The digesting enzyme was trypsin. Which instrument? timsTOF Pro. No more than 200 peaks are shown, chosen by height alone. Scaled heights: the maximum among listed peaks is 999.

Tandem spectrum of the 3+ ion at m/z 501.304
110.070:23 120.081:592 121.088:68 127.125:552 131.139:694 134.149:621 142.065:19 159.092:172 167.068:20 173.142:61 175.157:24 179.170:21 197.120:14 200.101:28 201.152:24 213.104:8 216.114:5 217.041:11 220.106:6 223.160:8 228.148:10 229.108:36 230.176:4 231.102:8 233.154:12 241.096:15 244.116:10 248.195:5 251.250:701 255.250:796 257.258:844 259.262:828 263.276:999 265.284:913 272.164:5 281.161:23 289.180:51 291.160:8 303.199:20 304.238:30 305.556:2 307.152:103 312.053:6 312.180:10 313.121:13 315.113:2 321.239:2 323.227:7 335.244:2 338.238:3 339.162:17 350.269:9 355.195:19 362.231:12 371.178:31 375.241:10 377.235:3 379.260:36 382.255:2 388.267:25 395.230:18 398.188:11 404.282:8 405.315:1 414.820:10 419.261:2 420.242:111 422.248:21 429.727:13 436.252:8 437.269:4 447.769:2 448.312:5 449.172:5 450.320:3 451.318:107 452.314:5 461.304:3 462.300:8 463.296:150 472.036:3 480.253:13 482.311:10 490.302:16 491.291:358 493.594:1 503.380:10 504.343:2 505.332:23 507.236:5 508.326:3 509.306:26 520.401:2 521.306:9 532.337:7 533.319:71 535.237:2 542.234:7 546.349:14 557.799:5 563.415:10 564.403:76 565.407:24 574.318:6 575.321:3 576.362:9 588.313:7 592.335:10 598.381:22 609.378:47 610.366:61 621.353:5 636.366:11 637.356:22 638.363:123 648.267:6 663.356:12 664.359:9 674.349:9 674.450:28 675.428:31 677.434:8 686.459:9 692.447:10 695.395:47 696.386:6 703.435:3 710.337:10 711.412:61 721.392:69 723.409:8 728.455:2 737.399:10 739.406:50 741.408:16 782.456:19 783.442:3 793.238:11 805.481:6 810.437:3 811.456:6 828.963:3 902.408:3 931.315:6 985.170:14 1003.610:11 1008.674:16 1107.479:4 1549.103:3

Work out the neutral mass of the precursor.
In daltons, 1500.890, from (m/z − 1.00728) × 3.

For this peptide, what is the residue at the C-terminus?
K = lysine.

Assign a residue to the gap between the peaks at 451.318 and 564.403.
The residue mass of leucine or isoleucine (L/I) is 113.084, which matches the gap of 113.085.

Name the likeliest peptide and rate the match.
[+304.2071]-WFTAQLK[+304.2071] (probable)

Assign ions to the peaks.
120.081  immonium F
127.125  reporter ion
131.139  reporter ion
134.149  reporter ion
159.092  immonium W
382.255  y_4^2
451.318  y_1
463.296  a_1
491.291  b_1
564.403  y_2
565.407  y_2 isotope
610.366  a_2
638.363  b_2
674.450  y_3-H2O
675.428  y_3-NH3
711.412  a_3
721.392  b_3-H2O
739.406  b_3
810.437  b_4

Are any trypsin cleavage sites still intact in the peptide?
It has none.

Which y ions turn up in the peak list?
y1, y2 and y4.

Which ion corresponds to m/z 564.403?
m/z 564.403 is due to y_2, that is, the last 2 residues (LK), charge 1+.